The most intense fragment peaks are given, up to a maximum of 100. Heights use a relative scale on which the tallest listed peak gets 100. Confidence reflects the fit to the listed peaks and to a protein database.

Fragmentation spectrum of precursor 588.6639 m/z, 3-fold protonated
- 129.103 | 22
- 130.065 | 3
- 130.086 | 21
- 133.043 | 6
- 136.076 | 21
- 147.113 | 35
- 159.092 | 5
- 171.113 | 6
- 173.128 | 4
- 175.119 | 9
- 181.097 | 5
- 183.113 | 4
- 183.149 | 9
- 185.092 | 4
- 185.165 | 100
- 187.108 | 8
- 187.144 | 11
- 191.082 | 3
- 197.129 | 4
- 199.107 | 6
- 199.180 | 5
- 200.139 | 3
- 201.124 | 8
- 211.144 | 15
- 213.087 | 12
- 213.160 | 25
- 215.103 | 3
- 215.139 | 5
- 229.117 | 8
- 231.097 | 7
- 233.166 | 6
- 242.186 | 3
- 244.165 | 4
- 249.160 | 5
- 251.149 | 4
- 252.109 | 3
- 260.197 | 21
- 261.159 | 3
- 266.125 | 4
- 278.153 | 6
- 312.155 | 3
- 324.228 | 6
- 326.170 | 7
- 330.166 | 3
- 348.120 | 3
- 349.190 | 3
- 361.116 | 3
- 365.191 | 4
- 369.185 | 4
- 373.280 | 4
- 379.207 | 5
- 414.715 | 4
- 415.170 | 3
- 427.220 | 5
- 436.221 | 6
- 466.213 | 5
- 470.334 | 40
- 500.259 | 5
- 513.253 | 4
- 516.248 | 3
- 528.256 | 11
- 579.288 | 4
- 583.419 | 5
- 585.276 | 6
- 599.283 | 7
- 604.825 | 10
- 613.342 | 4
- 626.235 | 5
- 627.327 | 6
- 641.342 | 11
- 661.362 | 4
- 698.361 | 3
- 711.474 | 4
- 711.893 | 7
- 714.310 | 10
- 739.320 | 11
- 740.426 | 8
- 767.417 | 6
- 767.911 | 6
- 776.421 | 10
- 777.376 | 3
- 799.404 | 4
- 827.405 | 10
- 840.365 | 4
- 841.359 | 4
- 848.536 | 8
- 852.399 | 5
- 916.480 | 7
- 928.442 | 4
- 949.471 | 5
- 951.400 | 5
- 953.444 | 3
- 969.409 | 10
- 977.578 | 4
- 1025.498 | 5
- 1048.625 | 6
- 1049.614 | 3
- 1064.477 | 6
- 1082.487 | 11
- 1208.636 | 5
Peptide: LVETLC[+57.0215]AEHQIPLIK [0.99]
Elemental formula: C79H134N20O23S
Precursor mass error: +2.7 ppm
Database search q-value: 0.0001
Observed mass: 1762.970 Da
Order not shown by the fragments: L1-V2, T4-L5
Fragment ions:
185.165 a2
470.334 y4
147.113 y1
213.160 b2
129.103 y1-H2O
130.086 y1-NH3
260.197 y2
211.144 IP internal
213.087 ET-H2O internal
187.144 y3++
776.421 y13++
604.825 y10++
183.149 IP-CO internal
848.536 y7
201.124 VE-CO internal
229.117 VE internal
711.893 y12++
231.097 ET internal
133.043 imm(C(cam))
324.228 IPL internal
1048.625 y9
767.417 y13-H2O++
583.419 y5
379.207 HQI internal
1208.636 y10
215.139 TL internal
373.280 y3
711.474 y6
977.578 y8
197.129 TL-H2O internal
266.125 HQ internal
312.155 VET-H2O internal
330.166 VET internal
361.116 C[+57.0215]AE internal
698.361 b6-H2O
242.186 y2-H2O

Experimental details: Species in the dataset: Caenorhabditis elegans and Homo sapiens. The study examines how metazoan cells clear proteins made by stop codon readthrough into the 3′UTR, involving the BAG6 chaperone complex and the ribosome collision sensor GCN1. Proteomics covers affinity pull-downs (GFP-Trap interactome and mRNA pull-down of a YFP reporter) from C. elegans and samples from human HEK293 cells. Proteins were proteolysed with trypsin. Instrument: Q Exactive HF (fragmentation by HCD).